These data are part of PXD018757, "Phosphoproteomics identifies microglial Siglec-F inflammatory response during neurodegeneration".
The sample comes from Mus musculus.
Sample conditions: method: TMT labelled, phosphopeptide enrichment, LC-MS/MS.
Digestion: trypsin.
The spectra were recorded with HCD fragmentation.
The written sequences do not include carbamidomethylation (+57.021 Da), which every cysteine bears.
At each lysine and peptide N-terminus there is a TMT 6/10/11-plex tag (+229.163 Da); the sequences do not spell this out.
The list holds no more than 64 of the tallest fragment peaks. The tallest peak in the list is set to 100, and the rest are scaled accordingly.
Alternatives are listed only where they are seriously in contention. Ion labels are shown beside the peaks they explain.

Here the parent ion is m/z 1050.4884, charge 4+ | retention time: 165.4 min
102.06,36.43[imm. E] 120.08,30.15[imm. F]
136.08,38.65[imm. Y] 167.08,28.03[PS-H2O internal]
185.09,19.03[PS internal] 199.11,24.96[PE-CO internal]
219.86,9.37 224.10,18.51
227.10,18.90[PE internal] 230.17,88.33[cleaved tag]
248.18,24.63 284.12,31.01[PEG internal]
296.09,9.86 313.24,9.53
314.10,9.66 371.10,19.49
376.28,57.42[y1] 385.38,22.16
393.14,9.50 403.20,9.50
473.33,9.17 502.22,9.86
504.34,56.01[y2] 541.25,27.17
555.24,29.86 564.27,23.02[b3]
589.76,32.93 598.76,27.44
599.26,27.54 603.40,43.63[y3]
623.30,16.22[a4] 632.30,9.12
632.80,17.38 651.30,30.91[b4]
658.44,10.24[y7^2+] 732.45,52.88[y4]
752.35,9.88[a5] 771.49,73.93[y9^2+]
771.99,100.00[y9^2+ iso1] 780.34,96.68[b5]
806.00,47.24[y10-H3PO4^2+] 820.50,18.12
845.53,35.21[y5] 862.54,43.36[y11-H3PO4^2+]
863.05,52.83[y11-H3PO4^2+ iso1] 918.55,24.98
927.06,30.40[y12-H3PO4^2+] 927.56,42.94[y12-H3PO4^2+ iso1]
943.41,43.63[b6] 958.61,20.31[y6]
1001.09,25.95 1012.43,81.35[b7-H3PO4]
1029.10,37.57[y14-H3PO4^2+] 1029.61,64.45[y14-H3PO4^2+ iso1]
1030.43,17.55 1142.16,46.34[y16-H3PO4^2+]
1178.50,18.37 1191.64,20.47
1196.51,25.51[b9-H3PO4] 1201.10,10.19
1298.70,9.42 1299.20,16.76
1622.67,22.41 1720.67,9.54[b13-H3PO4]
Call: SSCSEYS[+79.9663]PSIES[+79.9663]DPEGFEIS[+79.9663]PEKIIEVQK (confidence 75%); else SSCSEYSPS[+79.9663]IES[+79.9663]DPEGFEIS[+79.9663]PEKIIEVQK (confidence 25%)
Same sequence; the site is what is uncertain.
Precursor neutral mass: 4197.924 Da